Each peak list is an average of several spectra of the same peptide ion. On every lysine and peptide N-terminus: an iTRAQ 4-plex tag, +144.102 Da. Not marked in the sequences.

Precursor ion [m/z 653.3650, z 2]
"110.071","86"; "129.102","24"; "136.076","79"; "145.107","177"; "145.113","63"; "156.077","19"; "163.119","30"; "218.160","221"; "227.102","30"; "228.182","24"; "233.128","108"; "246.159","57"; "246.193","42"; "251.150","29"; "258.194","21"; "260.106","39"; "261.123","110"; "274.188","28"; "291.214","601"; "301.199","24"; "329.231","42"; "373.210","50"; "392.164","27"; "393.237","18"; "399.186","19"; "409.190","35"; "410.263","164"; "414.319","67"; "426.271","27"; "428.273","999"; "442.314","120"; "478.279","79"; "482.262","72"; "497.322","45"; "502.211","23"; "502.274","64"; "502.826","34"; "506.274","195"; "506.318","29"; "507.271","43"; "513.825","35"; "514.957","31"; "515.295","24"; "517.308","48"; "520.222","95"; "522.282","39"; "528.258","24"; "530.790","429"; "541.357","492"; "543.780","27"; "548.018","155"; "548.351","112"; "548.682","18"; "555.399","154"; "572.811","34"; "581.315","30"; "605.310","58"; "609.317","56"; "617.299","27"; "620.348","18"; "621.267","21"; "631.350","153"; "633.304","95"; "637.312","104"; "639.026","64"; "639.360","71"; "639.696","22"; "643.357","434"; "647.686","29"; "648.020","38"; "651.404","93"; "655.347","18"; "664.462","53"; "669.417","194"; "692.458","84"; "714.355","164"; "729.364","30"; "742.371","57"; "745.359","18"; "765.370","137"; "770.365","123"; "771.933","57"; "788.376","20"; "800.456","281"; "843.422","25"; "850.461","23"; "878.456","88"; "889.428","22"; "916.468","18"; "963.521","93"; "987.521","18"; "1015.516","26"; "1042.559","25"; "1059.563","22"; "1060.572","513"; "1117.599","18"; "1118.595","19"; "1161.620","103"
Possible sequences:
1. TPYMQLHK: 0.99
Modifications: only the fixed ones
Formula: C54[13C]6H96N14[15N]2O14S
Theoretical neutral mass: 1304.7155 Da
Peak identities: imm(H) at 110.071; imm(Y) at 136.076; cleaved tag at 145.107; a1 at 218.160; internal PY-CO at 233.128; b1 at 246.159; internal LH at 251.150; internal MQ at 260.106; internal PY at 261.123; y1-NH3 at 274.188; y1 at 291.214; internal PYM at 392.164; y2-H2O at 410.263; y2 at 428.273; a3 at 478.279; y6^2 at 482.262; b3 at 506.274; b3 iso1 at 507.271; internal PYMQ at 520.222; y7-NH3^2 at 522.282; y7^2 at 530.790; y3 at 541.357; a4 at 609.317; internal PYMQL at 633.304; b4 at 637.312; y4-H2O at 651.404; y4 at 669.417; b5 at 765.370; internal PYMQLH at 770.365; y5 at 800.456; a6 at 850.461; b6 at 878.456; y6 at 963.521; a7 at 987.521; b7 at 1015.516; y7 at 1060.572

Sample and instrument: The sample material stems from Plasmodium falciparum. Precursors were fragmented using HCD.